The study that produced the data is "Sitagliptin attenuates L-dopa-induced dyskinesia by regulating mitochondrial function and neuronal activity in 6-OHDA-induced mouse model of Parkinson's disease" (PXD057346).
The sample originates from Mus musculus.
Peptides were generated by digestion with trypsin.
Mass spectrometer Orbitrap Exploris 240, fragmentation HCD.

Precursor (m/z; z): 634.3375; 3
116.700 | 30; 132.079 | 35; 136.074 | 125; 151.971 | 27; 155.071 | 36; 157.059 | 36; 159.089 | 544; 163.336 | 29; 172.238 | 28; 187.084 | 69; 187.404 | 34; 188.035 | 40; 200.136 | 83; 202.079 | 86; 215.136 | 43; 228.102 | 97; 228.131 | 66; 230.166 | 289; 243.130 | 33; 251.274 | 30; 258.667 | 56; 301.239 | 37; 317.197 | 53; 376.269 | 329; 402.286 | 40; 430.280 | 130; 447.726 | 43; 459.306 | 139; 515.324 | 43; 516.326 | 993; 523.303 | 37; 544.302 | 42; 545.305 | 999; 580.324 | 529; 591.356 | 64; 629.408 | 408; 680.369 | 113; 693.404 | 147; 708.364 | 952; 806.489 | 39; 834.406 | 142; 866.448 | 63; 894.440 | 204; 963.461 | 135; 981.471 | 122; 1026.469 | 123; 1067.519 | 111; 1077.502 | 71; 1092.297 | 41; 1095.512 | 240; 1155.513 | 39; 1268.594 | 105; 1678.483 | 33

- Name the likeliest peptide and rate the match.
  1. [TMT6plex]-SLN[Deamidated]YWSNLLGM[Oxidation]K[TMT6plex] (99%)

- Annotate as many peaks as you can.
  136.074: imm. Y, 159.089: imm. W, 200.136: int NL-CO, 202.079: int SN, 228.131: int NL, 230.166: whole tag, 317.197: b1, 376.269: y1, 402.286: a2, 430.280: b2, 459.306: y2-CH4SO, 516.326: y3-CH4SO, 523.303: y2, 545.305: b3, 580.324: y3, 629.408: y4-CH4SO, 680.369: a4, 693.404: y4, 708.364: b4, 806.489: y5, 866.448: a5, 894.440: b5, 963.461: b6-H2O, 981.471: b6, 1067.519: a7, 1077.502: b7-H2O, 1095.512: b7

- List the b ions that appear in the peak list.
  b1, b2, b3, b4, b5, b6 and b7.

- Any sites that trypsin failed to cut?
  No, none.

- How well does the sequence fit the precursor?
  The mass error is -13.8 ppm, as the calculated m/z is 634.3463.